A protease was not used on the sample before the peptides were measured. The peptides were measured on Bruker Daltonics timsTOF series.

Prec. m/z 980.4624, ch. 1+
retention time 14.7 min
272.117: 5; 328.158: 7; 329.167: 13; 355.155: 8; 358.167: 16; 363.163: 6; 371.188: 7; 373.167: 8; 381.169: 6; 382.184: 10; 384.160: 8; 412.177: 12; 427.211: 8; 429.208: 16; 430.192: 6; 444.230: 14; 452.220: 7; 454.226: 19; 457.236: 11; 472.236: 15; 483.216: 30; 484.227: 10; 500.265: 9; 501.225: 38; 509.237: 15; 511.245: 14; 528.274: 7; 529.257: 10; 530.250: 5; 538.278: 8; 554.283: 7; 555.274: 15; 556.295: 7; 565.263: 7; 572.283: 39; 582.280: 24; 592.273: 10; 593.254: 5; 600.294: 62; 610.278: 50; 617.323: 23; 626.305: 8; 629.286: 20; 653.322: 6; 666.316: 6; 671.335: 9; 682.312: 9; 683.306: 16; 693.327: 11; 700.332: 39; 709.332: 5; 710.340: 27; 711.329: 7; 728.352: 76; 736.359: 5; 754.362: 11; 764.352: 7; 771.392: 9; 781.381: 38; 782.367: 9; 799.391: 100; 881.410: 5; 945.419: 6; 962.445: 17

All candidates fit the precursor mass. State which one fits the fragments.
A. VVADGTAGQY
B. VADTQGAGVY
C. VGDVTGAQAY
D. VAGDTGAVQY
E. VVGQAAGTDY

The answer is VGDVTGAQAY, option C. b and y ions that find a matching peak: 3 for A, 4 for B, 13 for C, 5 for D and 2 for E.

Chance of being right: 99%
Matched peaks: 272.117 -> b(3), 328.158 -> int(GAQA), 358.167 -> int(TGAQ), 363.163 -> y(3)-H2O, 371.188 -> b(4), 373.167 -> int(GDVT), 381.169 -> y(3), 452.220 -> y(4), 454.226 -> b(5)-H2O, 472.236 -> b(5), 509.237 -> y(5), 511.245 -> b(6)-H2O, 529.257 -> b(6), 582.280 -> b(7)-H2O, 592.273 -> y(6)-H2O, 593.254 -> y(6)-NH3, 600.294 -> b(7), 610.278 -> y(6), 709.332 -> y(7), 710.340 -> b(8)-H2O, 711.329 -> b(8)-NH3, 728.352 -> b(8), 771.392 -> a(9), 781.381 -> b(9)-H2O, 782.367 -> b(9)-NH3, 799.391 -> b(9), 881.410 -> y(9), 962.445 -> precursor-H2O